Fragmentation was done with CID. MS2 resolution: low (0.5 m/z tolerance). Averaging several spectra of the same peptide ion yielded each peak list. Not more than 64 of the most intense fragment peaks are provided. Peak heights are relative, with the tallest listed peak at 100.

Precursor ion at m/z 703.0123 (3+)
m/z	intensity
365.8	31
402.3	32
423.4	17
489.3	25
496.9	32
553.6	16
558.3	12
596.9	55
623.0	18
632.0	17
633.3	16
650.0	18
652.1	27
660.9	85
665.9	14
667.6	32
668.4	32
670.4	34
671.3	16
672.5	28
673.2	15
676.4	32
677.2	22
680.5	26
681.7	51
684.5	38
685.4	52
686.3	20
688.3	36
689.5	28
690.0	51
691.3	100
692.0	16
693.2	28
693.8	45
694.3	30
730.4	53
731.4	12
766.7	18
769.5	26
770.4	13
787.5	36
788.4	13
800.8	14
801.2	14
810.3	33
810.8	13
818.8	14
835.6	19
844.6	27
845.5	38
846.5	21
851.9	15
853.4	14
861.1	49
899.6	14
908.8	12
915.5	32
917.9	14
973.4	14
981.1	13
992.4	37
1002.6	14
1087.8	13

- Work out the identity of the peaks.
  365.8 = y_8++, 402.3 = y_4, 423.4 = y_9++, 489.3 = y_5, 496.9 = y_10++, 553.6 = y_11++, 558.3 = b_11++ or y_6-H2O, 596.9 = y_12++, 623.0 = b_12-H2O++, 632.0 = b_12++, 633.3 = y_7, 660.9 = y_13++, 670.4 = b_7-H2O, 671.3 = b_7-H2O M+1, 680.5 = b_13-H2O++, 688.3 = b_7, 730.4 = y_8, 731.4 = y_8 M+1, 766.7 = b_15++ or y_15++, 769.5 = b_8-H2O, 770.4 = b_8-H2O M+1, 787.5 = b_8, 788.4 = b_8 M+1, 810.8 = y_16++, 844.6 = b_17-H2O++, 845.5 = y_9, 846.5 = y_9 M+1, 853.4 = b_17++, 861.1 = y_17++, 915.5 = b_9, 917.9 = y_18++, 981.1 = b_20++, 992.4 = y_10, 1002.6 = b_10

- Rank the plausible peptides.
  DGTITSIVQSLM[Oxidation]DPGSSPASK, very high

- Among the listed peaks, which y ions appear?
  y4, y5, y7, y8, y9, y10, y11, y12, y13, y16, y17 and y18.

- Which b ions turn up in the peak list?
  b7, b8, b9, b10, b12, b17 and b20.

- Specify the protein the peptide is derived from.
  Protein sly1 (sly1, O74534), residues 535 to 555.

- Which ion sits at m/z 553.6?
  m/z 553.6 corresponds to y_11++, i.e. the last 11 residues (LMDPGSSPASK), charge 2+.